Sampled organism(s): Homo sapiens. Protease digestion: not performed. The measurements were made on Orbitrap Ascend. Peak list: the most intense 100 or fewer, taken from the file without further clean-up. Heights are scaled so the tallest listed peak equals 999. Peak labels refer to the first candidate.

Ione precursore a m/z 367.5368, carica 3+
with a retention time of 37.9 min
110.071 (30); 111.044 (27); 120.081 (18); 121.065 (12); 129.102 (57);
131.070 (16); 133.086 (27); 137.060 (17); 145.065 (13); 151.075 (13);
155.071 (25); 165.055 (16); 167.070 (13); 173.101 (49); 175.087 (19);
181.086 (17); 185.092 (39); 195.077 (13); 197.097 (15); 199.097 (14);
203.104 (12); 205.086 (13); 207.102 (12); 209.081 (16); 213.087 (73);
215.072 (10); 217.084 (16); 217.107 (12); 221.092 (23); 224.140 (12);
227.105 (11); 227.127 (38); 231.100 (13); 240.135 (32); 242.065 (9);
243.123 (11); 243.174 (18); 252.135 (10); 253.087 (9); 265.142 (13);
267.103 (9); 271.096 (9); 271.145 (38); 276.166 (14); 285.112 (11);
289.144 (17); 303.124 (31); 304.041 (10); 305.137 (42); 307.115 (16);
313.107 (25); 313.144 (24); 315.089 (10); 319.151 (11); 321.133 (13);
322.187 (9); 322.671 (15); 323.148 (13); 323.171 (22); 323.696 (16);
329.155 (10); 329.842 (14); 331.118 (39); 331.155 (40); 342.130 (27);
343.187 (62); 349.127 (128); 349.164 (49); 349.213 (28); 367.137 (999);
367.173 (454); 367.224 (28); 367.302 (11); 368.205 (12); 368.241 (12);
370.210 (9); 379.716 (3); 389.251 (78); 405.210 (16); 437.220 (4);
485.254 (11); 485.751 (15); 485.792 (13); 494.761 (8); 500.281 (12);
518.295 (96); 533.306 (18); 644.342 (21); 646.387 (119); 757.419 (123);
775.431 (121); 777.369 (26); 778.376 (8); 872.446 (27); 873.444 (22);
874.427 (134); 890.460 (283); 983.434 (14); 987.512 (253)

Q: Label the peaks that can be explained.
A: y_3 +TRL at 389.251, y_4 +E at 518.295, y_5 +K at 646.387, y_5²⁺ at 323.696, y_6 +E at 775.431, y_7 +D at 890.460, y_8 +P at 987.512, y_8³⁺ at 329.842, b_8²⁺ at 485.254, y_4-H2O at 500.281, y_6-H2O at 757.419, y_7-H2O at 872.446, y_7-NH3²⁺ at 437.220, y_8-NH3²⁺ at 485.751, PDE internal at 342.130, y_7-H2O iso1 at 873.444

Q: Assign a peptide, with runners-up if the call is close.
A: IPDEKETRL
How sure: 99%